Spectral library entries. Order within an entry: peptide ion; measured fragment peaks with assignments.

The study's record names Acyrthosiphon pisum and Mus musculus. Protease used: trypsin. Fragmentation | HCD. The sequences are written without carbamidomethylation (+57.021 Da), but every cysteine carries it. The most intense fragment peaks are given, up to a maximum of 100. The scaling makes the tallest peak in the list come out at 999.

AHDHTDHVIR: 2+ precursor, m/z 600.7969
110.07	788	imm. H
110.28	30	?
115.09	19	?
116.07	24	?
136.09	209	?
138.07	23	?
148.09	21	?
156.08	21	?
158.09	34	y1-NH3
164.08	60	?
165.08	21	?
166.06	235	?
175.12	367	y1
181.11	423	a2
191.09	33	b2-H2O
192.08	340	?
209.10	859	b2
209.14	46	internal-HV-CO
225.10	93	internal-HD-CO
235.08	47	?
236.07	36	?
237.13	78	internal-HV
239.11	26	internal-HT
252.15	23	?
253.09	434	internal-HD
270.12	25	?
271.18	36	y2-NH3
281.09	41	?
288.20	98	y2
289.09	46	?
306.12	127	b3-H2O
324.13	334	b3
336.13	49	internal-DHT-H2O
350.22	20	internal-HVI
352.16	43	internal-DHV
354.14	120	internal-DHT
372.14	65	?
387.27	74	y3
390.15	24	internal-HDH
393.67	36	?
407.66	41	b7²⁺
418.15	27	?
430.23	85	y7-H2O²⁺
433.19	52	a4
439.24	90	y7²⁺
451.16	25	?
453.21	54	internal-TDHV
461.19	42	b4
469.17	63	internal-DHTD
478.74	24	?
487.74	68	y8-H2O²⁺
491.20	43	internal-HDHT
496.75	92	y8²⁺
507.30	77	y4-NH3
524.33	999	y4
525.76	28	?
547.27	27	?
556.27	77	y9-H2O²⁺
562.27	35	?
565.28	161	y9²⁺
566.29	23	?
574.27	22	?
578.23	37	?
583.28	61	?
588.22	40	?
590.27	68	?
591.79	50	precursor-H2O²⁺
606.23	115	?
622.33	39	y5-NH3
639.36	230	y5
642.23	20	?
659.25	29	b6-H2O
677.26	83	b6
677.30	31	?
687.28	27	?
696.38	26	?
703.35	51	?
705.29	96	?
722.39	56	y6-H2O
723.38	32	y6-NH3
740.40	519	y6
750.39	33	?
786.33	41	a7
814.32	78	b7
817.43	22	?
818.38	48	?
833.44	30	?
842.43	22	?
859.45	133	y7-H2O
860.44	81	y7-NH3
877.41	23	?
877.46	893	y7
885.40	35	a8
913.39	40	b8
932.46	21	?
948.46	20	?
957.45	31	?
974.48	105	y8-H2O
975.47	87	y8-NH3
992.49	743	y8
Match probability: 0.99

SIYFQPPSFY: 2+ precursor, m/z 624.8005
110.07	47	?
119.05	40	?
120.08	875	imm. F
123.04	27	?
126.06	67	?
126.13	84	?
127.12	102	?
128.11	23	?
129.14	86	?
130.13	96	?
134.15	42	?
136.08	999	imm. Y
147.04	26	?
157.10	82	internal-PS-CO
165.05	212	?
165.10	26	?
167.08	120	internal-PS-H2O
167.12	33	internal-PP-CO
173.13	566	a2
175.12	34	?
178.05	46	?
181.10	15	?
182.08	315	y1
185.09	149	internal-PS
195.11	66	internal-PP
198.09	24	?
201.12	275	b2
207.11	122	internal-SF-CO
208.11	34	?
209.09	25	?
210.03	38	?
213.09	24	?
216.10	15	?
230.17	14	?
235.11	78	internal-SF
254.15	17	?
264.13	103	internal-PPS-H2O
276.13	96	internal-FQ
277.15	14	internal-IY
282.14	186	internal-PPS
283.14	303	?
286.15	17	?
296.12	35	?
299.17	15	?
303.17	15	?
304.17	32	?
311.14	151	y2-H2O
311.17	15	?
314.13	21	?
314.15	100	internal-PSF-H2O
318.13	18	?
319.17	45	?
328.17	44	?
329.15	181	y2
332.16	62	internal-PSF
345.16	23	?
346.18	23	b3-H2O
350.17	18	?
362.24	23	?
364.19	223	b3
375.17	18	?
383.21	38	?
401.22	125	?
411.20	56	?
415.18	15	?
416.18	24	y3
419.26	26	?
426.17	14	?
429.21	103	internal-PPSF
439.20	57	internal-YFQ
447.22	71	?
451.32	54	?
475.32	30	?
483.26	27	a4
495.22	15	y4-H2O
508.22	21	?
511.25	31	b4
513.23	198	y4
518.33	74	?
544.34	15	?
564.28	17	?
592.28	38	y5-H2O
610.29	752	y5
629.23	20	?
631.41	73	?
635.35	40	?
639.31	15	b5
694.39	26	?
703.37	19	?
704.37	50	?
720.34	24	y6-H2O
721.38	26	?
722.38	110	?
744.49	29	?
807.47	39	?
815.53	25	?
817.46	18	?
835.47	52	?
895.37	45	?
1065.48	17	?
Match probability: 0.99